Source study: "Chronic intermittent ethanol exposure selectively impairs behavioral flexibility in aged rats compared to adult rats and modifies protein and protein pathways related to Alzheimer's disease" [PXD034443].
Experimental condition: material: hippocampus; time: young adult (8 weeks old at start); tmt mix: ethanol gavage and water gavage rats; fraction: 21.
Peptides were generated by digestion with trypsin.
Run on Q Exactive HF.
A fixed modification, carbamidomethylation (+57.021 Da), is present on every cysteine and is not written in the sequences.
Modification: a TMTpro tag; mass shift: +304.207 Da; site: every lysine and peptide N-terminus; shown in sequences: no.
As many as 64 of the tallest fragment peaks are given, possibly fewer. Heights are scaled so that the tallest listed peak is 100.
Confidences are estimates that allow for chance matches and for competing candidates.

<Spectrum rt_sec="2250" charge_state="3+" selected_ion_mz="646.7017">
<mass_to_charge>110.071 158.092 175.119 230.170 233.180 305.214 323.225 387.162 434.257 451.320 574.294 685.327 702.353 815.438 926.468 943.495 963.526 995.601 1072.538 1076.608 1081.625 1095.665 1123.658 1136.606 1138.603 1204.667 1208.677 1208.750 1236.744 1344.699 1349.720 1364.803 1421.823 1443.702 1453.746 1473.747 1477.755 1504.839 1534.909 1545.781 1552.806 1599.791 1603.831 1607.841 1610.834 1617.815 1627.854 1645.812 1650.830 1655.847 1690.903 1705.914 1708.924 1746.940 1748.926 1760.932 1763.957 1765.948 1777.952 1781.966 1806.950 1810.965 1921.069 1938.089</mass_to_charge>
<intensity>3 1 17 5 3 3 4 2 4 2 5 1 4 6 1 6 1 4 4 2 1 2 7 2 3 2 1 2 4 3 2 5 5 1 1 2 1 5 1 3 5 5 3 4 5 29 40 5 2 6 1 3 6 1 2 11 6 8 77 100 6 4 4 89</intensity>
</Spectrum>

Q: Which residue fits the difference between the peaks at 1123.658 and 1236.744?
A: A gap of 113.086 fits leucine or isoleucine (L/I), residue mass 113.084.

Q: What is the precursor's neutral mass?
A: In daltons, 1937.083, from (m/z − 1.00728) × 3.

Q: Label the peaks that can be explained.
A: 1938.089: prec | 175.119: y1 | 1123.658: b4 | 943.495: y8 | 815.438: y7 | 1421.823: b7 | 1364.803: b6 | 574.294: y5 | 1504.839: y10 | 1236.744: b5 | 702.353: y6 | 434.257: b1 | 1072.538: y9 | 995.601: b3 | 305.214: tag ion | 1095.665: a4 | 387.162: y3-NH3 | 1208.750: a5 | 1534.909: b8 | 1746.940: b10-NH3 | 685.327: y6-NH3 | 926.468: y8-NH3 | 158.092: y1-NH3

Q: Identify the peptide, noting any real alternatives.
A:
#1 EKEQLQGLNDR - almost certain